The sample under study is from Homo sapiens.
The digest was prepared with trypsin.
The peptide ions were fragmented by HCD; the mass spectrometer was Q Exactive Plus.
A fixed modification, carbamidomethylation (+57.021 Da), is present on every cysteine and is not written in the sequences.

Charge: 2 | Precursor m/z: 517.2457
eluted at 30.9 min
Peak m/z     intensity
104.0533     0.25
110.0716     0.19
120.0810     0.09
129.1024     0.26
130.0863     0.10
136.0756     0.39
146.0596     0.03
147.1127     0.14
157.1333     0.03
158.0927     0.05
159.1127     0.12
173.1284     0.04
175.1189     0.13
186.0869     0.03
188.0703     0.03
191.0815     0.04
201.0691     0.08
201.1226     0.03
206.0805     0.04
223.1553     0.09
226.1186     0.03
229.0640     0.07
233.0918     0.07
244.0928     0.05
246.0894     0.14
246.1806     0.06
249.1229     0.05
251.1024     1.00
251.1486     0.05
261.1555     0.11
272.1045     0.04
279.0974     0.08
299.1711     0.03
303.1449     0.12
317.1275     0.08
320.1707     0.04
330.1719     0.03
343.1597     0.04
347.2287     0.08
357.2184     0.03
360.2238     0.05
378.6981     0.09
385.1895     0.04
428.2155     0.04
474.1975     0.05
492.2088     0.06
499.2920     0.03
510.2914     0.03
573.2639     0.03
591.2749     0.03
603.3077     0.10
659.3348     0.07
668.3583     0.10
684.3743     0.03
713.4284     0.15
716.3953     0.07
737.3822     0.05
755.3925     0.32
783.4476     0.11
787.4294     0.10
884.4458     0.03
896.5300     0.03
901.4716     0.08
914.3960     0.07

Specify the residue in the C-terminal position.
Lysine [K].

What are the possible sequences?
{"DYSGTYTVK": "99%"}

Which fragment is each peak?
129.1024: y1-H2O
130.0863: y1-NH3
136.0756: Y immonium
147.1127: y1
246.1806: y2
251.1024: a2
279.0974: b2
347.2287: y3
510.2914: y4
668.3583: y6
737.3822: y7-H2O
755.3925: y7

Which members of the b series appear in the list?
b2.

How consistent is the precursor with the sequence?
The mass error is +0.4 ppm, as the calculated m/z is 517.2455.

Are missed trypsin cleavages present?
It has none.